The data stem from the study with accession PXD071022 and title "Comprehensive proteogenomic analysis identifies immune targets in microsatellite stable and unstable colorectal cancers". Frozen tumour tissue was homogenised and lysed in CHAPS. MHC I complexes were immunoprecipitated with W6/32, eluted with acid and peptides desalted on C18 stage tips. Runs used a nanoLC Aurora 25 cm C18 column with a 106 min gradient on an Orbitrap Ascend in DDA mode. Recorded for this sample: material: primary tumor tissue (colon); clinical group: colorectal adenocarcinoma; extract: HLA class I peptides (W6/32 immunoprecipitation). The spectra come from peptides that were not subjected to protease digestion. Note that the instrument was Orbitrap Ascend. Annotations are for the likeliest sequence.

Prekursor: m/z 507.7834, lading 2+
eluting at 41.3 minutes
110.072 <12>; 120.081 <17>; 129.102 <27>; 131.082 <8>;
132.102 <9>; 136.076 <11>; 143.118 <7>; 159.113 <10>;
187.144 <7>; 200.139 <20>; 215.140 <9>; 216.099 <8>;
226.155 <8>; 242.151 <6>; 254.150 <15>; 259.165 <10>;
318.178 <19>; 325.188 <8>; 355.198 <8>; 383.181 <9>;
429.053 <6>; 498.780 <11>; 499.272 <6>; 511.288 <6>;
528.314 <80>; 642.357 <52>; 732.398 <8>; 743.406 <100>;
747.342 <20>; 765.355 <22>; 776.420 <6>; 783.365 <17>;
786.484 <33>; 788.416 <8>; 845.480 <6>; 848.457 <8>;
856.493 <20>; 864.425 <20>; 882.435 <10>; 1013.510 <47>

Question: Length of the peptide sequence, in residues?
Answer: 10 residues long.

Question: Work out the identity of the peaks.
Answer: 318.178 = y3, 528.314 = y5, 642.357 = y6, 743.406 = y7, 856.493 = y8, 129.102 = y1-H2O, 511.288 = y5-NH3, 254.150 = b3-H2O, 355.198 = b4-H2O, 131.082 = a2, 498.780 = p-H2O 2+, 499.272 = p-NH3 2+, 187.144 = TI-CO internal, 215.140 = TI internal, 216.099 = TN internal, 325.188 = NPI internal

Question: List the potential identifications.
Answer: GTITNPINGK
Confidence: very strong, 99%

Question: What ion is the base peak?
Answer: Peak m/z 743.406 -> y7: the last 7 residues (TNPINGK), charge 1+.